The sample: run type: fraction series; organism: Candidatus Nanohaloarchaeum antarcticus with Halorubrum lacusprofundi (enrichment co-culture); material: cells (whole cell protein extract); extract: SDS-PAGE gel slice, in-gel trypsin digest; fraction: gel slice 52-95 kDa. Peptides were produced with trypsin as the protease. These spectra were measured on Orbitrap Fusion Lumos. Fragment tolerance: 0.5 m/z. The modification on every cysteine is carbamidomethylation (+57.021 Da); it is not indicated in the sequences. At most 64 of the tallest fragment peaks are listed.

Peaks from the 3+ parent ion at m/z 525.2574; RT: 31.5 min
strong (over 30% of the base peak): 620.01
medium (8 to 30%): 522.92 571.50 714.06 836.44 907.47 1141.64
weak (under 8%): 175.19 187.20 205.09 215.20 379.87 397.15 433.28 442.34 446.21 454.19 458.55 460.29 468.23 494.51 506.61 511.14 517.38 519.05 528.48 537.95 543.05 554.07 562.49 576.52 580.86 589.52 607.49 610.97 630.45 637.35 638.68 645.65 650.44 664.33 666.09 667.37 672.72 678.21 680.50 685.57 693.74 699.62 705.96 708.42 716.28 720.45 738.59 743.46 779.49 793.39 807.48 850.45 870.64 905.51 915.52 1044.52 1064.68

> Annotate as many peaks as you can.
y4	460.29
y6 +GL	630.45
y7 +Y	793.39
y7^2	397.15
y8 +G	850.45
y9 +G	907.47
y9^2	454.19
y10 +H	1044.52
y10^2	522.92
y11 +P	1141.64
y11^2	571.50
y12^2 +P	620.01
y13^2 +M	685.57
y14^2 +G	714.06
b2 +FG	205.09
b4 +MP	433.28
b6 +PH	667.37
y4-18	442.34

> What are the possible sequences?
FGMPPHGGYGLGLDR, firm, 99%

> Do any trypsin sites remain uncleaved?
Zero missed sites.

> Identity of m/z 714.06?
What appears at m/z 714.06 is y14^2, namely the last 14 residues (GMPPHGGYGLGLDR), charge 2+.

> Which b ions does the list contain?
b2, b4 and b6.

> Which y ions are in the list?
y4, y6, y7, y8, y9, y10, y11, y12, y13 and y14.